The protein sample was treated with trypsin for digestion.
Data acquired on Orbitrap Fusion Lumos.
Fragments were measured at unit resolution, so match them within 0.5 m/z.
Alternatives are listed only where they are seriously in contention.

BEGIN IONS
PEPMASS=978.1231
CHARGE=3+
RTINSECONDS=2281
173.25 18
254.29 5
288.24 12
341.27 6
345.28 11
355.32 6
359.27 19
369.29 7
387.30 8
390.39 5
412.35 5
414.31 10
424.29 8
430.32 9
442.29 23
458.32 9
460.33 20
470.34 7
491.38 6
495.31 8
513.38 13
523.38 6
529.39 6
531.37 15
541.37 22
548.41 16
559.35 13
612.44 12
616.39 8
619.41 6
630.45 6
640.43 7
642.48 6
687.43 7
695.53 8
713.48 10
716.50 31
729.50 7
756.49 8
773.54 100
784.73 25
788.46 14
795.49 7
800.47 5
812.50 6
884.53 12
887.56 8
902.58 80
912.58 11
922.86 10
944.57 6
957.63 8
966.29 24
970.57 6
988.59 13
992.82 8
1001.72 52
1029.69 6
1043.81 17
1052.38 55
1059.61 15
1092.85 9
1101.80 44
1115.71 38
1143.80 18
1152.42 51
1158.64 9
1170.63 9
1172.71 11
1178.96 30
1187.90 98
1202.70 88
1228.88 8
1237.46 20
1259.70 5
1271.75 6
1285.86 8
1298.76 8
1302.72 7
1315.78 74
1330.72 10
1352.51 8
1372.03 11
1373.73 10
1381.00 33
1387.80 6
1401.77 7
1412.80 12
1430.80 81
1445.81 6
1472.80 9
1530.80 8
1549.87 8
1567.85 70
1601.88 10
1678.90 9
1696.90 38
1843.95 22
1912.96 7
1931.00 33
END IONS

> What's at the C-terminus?
Residue: arginine (R).

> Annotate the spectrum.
{"773.54": "y8", "1187.90": "y23²⁺", "1202.70": "y12", "1430.80": "y14", "902.58": "y9", "1315.78": "y13", "1567.85": "y15", "1052.38": "y20²⁺", "1001.72": "y19²⁺ or y10", "1152.42": "y22²⁺", "1101.80": "y21²⁺", "1115.71": "y11", "1696.90": "y16", "1931.00": "y18", "1381.00": "y27²⁺", "716.50": "y7", "784.73": "y15²⁺", "966.29": "y18²⁺", "442.29": "b5-H2O", "1843.95": "y17", "541.37": "b6-H2O", "460.33": "b5", "1237.46": "y24²⁺", "173.25": "b2", "548.41": "y5", "531.37": "y5-NH3 or a6", "559.35": "b6", "612.44": "b7-H2O", "884.53": "y9-H2O", "1412.80": "y14-H2O", "345.28": "b4", "713.48": "b8-H2O", "922.86": "y17²⁺", "1092.85": "y21-H2O²⁺", "1678.90": "y16-H2O", "1285.86": "y25-H2O²⁺", "756.49": "y8-NH3", "1298.76": "y13-NH3", "1549.87": "y15-H2O", "387.30": "y8²⁺", "1352.51": "y26²⁺", "1912.96": "y18-H2O", "523.38": "y15³⁺", "491.38": "y4", "619.41": "y6", "944.57": "y28³⁺", "812.50": "b9-H2O", "630.45": "b7", "390.39": "y3", "800.47": "b16-H2O²⁺"}

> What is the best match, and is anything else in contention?
1) TAGDDVATVTASFEHDLSNVEGPAGTTNR [0.99]

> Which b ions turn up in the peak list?
b2, b4, b5, b6 and b7.

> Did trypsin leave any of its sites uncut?
It has none.